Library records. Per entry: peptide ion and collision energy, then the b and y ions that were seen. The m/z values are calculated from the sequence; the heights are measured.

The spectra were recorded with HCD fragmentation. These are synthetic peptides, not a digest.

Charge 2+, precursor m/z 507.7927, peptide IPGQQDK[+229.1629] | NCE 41
211.144 7 b2
376.276 76 y1
451.251 93 y6^2
491.303 70 y2
619.361 75 y3
747.420 16 y4
804.441 100 y5
901.494 10 y6

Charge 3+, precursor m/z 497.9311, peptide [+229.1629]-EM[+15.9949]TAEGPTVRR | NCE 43
175.119 47 y1
215.648 2 y3^2
314.698 14 y5^2
331.220 32 y2
343.209 100 y6^2
359.213 21 b1
407.730 5 y7^2
430.288 3 y3
443.249 41 y8^2
493.773 7 y9^2
506.248 7 b2
531.336 4 y4
607.296 8 b3
659.337 1 b10^2
678.333 3 b4
685.410 6 y6
807.376 1 b5
814.453 2 y7

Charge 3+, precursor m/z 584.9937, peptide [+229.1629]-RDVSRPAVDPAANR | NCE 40
175.119 62 y1
251.153 6 b2^2
264.648 2 y5^2
289.162 2 y2
360.199 2 y3
386.271 4 b1
422.254 8 b5^2
431.236 2 y4
501.298 5 b2
528.289 100 y5
555.833 3 b8^2
613.346 66 b9^2
626.841 5 y12^2
643.316 3 y6
661.873 1 b10^2
684.355 2 y13^2
687.399 3 b4
697.391 5 b11^2
742.384 2 y7
813.421 3 y8
910.474 11 y9

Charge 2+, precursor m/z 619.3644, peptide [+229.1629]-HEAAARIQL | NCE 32
132.102 1 y1
260.160 22 y2
319.677 16 b4^2
355.195 9 b5^2
367.229 100 b1
373.245 7 y3
433.246 97 b6^2
489.788 35 b7^2
496.272 88 b2
529.346 8 y4
553.817 95 b8^2
567.309 28 b3
600.383 12 y5
638.346 27 b4
671.420 24 y6
709.383 20 b5
742.457 84 y7
865.484 3 b6
871.500 86 y8

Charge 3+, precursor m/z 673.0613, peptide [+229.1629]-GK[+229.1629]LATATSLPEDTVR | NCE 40
175.119 100 y1
274.187 7 y2
287.192 8 b1
322.728 14 b2^2
358.682 7 y6^2
375.235 87 y3
379.270 23 b3^2
414.789 44 b4^2
465.313 41 b5^2
490.262 23 y4
500.831 46 b6^2
551.355 54 b7^2
594.871 70 b8^2
619.305 9 y5
644.450 9 b2
651.413 19 b9^2
716.357 67 y6
757.534 4 b3
821.974 6 b12^2
828.571 6 b4
829.441 12 y7
872.498 2 b13^2
916.473 22 y8
929.618 8 b5
1000.656 6 b6
1017.521 20 y9
1088.558 20 y10
1101.703 7 b7
1189.606 25 y11
1260.643 15 y12
1301.819 4 b9
1373.727 6 y13

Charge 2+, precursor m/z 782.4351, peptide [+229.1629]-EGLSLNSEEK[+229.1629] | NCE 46
359.213 81 b1
376.276 40 y1
416.234 100 b2
505.318 23 y2
529.318 61 b3
616.350 67 b4
634.361 8 y3
721.393 11 y4
729.434 11 b5
835.436 5 y5
843.477 16 b6
930.509 5 b7
948.520 3 y6
1035.552 3 y7
1059.552 3 b8

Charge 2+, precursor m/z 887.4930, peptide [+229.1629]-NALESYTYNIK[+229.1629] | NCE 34
344.213 55 b1
376.276 100 y1
415.250 72 b2
489.360 34 y2
528.334 58 b3
603.403 39 y3
657.377 76 b4
744.409 39 b5
766.466 32 y4
867.514 38 y5
907.472 25 b6
1008.520 31 b7
1030.577 18 y6
1117.609 41 y7
1171.583 11 b8
1246.652 32 y8
1285.626 26 b9
1359.736 19 y9
1398.710 18 b10
1430.773 12 y10

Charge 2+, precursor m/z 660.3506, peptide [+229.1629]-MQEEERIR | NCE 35
175.119 100 y1
288.203 41 y2
361.211 57 b1
444.304 39 y3
480.249 7 y7^2
489.269 42 b2
516.753 60 b6^2
573.347 27 y4
618.312 62 b3
702.389 20 y5
747.354 76 b4
831.432 11 y6
876.397 58 b5
959.490 21 y7
1032.498 26 b6

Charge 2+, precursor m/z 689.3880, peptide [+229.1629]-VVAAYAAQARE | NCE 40
148.060 2 y1
304.162 8 y2
323.169 2 y6^2
329.239 100 b1
375.199 8 y3
428.307 50 b2
499.344 37 b3
503.257 6 y4
570.381 62 b4
574.294 7 y5
615.861 7 b10^2
645.331 10 y6
733.445 47 b5
804.482 35 b6
808.395 13 y7
875.519 21 b7
879.432 16 y8
950.469 33 y9
1003.577 5 b8
1049.537 47 y10
1074.615 3 b9

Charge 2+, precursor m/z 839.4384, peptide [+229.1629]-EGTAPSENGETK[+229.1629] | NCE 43
359.213 51 b1
376.276 46 y1
416.234 37 b2
477.323 54 y2
517.282 100 b3
588.319 61 b4
606.366 8 y3
663.387 24 y4
685.372 6 b5
772.404 7 b6
777.430 18 y5
901.446 8 b7
906.473 7 y6
993.505 8 y7
1015.489 6 b8
1090.558 34 y8
1161.595 6 y9
1201.553 5 b10
1319.664 5 y11

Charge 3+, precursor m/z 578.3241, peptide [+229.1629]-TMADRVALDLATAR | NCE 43
175.119 89 y1
246.156 10 y2
331.218 17 b1
347.204 9 y3
402.715 24 b5^2
418.241 17 y4
452.250 4 b6^2
462.258 24 b2
487.768 8 b7^2
531.325 74 y5
533.295 21 b3
543.325 22 y10^2
544.310 8 b8^2
600.838 1 y11^2
601.824 100 b9^2
636.357 2 y12^2
646.352 19 y6
648.322 30 b4
658.366 17 b10^2
693.884 12 b11^2
701.877 3 y13^2
744.408 5 b12^2
759.436 16 y7
779.927 3 b13^2
804.424 2 b5
830.473 19 y8
929.541 10 y9
974.529 2 b7
1202.640 2 b9

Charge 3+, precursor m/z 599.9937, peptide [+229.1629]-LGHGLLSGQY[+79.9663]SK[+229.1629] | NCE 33
269.171 9 b3^2
297.682 88 b4^2
343.254 7 b1
354.224 100 b5^2
376.276 57 y1
400.276 7 b2
410.766 40 b6^2
417.702 19 y4^2
446.212 28 y5^2
454.282 15 b7^2
463.308 52 y2
482.793 14 b8^2
489.728 26 y6^2
537.335 16 b3
546.270 8 y7^2
546.822 11 b9^2
668.337 10 b10^2
706.337 55 y3
820.524 25 b6
834.396 4 y4
891.417 34 y5
907.556 9 b7
964.578 5 b8
978.450 40 y6
1091.534 5 y7